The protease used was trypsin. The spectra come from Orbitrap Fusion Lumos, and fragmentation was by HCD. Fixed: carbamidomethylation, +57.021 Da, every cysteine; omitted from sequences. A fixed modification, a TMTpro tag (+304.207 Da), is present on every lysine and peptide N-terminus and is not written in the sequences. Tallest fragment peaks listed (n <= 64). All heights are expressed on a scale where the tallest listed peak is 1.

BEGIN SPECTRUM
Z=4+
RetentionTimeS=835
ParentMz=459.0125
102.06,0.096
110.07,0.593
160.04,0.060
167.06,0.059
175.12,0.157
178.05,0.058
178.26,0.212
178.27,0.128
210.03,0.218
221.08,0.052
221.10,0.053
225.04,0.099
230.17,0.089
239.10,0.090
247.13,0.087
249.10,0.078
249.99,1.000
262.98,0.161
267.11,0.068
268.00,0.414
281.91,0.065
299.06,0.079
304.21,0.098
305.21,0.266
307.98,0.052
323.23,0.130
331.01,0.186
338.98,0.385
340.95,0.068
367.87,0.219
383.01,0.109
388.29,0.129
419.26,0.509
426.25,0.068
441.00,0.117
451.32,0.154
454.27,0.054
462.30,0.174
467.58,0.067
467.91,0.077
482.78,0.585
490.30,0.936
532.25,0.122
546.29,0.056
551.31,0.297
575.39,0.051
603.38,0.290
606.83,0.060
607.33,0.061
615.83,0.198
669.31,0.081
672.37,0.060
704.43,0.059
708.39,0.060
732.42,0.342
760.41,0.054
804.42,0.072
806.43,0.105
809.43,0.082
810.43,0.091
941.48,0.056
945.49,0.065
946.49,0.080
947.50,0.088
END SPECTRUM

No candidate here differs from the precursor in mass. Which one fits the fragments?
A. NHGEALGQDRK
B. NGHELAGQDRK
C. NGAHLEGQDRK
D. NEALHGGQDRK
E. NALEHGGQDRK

E = NALEHGGQDRK. b and y ion matches: 4 for A, 4 for B, 4 for C, 8 for D and 12 for E.

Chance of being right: 99%
Peak assignments:
451.32 → y(1)
304.21 → y(2)²⁺
454.27 → y(5)²⁺
482.78 → y(6)²⁺
551.31 → y(7)²⁺
367.87 → y(7)³⁺
615.83 → y(8)²⁺
672.37 → y(9)²⁺
419.26 → b(1)
490.30 → b(2)
603.38 → b(3)
732.42 → b(4)
606.83 → y(8)-H2O²⁺
462.30 → a(2)
575.39 → a(3)
704.43 → a(4)
249.10 → internal EH-H2O
267.11 → internal EH
102.06 → imm. E
110.07 → imm. H
305.21 → cleaved tag
607.33 → y(8)-H2O²⁺ isotope